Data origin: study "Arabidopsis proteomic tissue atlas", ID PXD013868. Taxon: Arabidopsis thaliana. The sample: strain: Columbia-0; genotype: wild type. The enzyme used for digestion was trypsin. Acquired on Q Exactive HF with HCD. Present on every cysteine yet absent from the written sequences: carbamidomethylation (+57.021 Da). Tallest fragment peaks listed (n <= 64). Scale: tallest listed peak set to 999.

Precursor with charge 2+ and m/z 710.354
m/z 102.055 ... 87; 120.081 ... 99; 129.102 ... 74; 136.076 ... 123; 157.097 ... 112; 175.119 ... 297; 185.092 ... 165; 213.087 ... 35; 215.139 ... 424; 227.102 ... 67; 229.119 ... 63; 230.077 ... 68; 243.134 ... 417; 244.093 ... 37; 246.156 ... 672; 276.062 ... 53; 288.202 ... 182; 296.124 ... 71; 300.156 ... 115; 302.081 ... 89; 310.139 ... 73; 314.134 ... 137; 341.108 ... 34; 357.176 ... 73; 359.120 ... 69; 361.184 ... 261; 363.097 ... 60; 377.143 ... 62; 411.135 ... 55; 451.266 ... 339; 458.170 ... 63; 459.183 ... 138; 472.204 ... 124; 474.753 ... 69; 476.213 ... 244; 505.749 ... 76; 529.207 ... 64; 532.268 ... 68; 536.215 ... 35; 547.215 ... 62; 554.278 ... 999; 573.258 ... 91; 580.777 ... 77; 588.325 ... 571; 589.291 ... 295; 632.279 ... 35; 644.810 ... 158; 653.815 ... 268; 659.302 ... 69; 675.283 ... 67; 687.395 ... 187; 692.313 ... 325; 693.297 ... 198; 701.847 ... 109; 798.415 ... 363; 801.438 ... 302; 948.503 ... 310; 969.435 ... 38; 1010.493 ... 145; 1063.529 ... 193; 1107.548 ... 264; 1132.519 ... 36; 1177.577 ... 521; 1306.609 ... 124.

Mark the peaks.
- 102.055: immonium E
- 120.081: immonium F
- 136.076: immonium Y
- 175.119: y1
- 215.139: a2
- 230.077: int(ND)
- 243.134: b2
- 244.093: int(EN)
- 288.202: y2
- 341.108: int(END-H2O)
- 357.176: b3
- 359.120: int(END)
- 377.143: int(NDF)
- 451.266: y3
- 472.204: b4
- 474.753: y7++
- 476.213: b8-H2O++
- 532.268: y8++
- 580.777: y9-NH3++
- 588.325: y4
- 589.291: y9++
- 644.810: y10-H2O++
- 653.815: y10++
- 687.395: y5
- 701.847: precursor-NH3++
- 801.438: y6
- 948.503: y7
- 969.435: b8
- 1063.529: y8
- 1132.519: b9
- 1177.577: y9
- 1306.609: y10

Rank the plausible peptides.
{"IENDFNVHYLR": "firm"}